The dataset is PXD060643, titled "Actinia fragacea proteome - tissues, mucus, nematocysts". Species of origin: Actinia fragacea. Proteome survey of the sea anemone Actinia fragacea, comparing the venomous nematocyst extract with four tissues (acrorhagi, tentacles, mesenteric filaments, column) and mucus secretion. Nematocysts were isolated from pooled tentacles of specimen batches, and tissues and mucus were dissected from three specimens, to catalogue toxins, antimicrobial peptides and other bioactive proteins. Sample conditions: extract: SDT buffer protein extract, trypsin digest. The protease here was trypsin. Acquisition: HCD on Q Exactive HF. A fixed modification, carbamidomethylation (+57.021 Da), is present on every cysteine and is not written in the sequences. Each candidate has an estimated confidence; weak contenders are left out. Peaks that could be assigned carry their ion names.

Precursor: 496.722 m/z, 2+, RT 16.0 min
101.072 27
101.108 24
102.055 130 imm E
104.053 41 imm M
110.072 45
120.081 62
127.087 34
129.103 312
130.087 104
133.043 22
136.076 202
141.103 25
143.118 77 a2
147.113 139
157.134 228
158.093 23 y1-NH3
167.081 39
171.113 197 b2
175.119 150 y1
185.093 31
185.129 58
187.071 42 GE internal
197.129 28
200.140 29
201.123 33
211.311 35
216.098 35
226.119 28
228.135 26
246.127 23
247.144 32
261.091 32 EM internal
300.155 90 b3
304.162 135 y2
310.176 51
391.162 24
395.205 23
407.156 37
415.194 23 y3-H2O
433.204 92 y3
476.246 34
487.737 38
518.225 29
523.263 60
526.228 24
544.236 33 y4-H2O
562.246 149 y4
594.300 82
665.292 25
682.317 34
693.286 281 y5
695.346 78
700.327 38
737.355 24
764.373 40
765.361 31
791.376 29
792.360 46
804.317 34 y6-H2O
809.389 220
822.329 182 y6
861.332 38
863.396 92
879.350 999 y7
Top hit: IGEMEEER
Certainty: 99%
Close rivals: nothing close
Mods: none
Theoretical neutral mass: 991.4281 Da
Intensity explained: 50%
Bonds covered: 7 of 7
Observed mass: 991.429 Da
Peptide ends: one end was not made by the enzyme
Order not fixed by the main ion series: none